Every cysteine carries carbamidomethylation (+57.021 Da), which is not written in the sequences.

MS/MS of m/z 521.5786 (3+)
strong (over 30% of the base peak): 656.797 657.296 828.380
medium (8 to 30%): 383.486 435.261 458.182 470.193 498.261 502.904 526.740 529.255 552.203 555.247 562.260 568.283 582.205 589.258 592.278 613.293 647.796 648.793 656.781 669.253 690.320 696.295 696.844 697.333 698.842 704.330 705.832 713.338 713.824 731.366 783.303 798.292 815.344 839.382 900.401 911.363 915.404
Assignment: HIEGGHSNTDRPSR
Assignment confidence: 0.60
Precursor neutral mass: 1561.714 Da
Interpreted peaks: 731.37 is y6 | 592.28 is y11++ | 656.80 is y12++ | 713.34 is y13++ | 828.38 is y7-NH3 | 526.74 is y9-NH3++ | 555.25 is y10-NH3++ | 647.80 is y12-H2O++ | 704.33 is y13-H2O++ | 613.29 is b6-H2O | 815.34 is b8-NH3 | 915.40 is b9-H2O | 657.30 is y12++ iso1

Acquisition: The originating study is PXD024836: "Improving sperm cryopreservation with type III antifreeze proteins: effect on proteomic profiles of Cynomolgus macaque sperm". Experimental condition: organism: Macaca fascicularis; material: sperm. Proteins were subjected to digestion with trypsin. Analysis was carried out on timsTOF Pro.